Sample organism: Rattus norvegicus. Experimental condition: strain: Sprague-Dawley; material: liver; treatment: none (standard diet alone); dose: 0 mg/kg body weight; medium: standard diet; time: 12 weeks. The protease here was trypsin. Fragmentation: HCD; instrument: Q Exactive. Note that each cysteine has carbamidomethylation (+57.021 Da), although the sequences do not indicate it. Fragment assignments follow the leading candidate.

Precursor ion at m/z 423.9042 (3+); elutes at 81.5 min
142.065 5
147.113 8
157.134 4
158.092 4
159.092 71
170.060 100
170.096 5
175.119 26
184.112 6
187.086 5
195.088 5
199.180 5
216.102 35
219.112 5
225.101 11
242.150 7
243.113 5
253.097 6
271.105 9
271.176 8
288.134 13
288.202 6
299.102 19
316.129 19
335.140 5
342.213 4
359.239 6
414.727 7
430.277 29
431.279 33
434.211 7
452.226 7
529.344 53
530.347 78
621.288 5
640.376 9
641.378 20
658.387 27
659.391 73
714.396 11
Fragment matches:
y1 147.113
b2 195.088
b4-H2O 335.140
b5-H2O 434.211
b5 452.226
Candidates:
  GHASVVAM[Oxidation]LLQK (confidence 0.90)
Mods: oxidation on M8; Formula: C55H96N16O16S; Theoretical neutral mass: 1268.6911 Da; Error: -0.3 ppm; Share of listed intensity explained: 4%; Source protein: 60 kDa lysophospholipase (Aspg, O88202)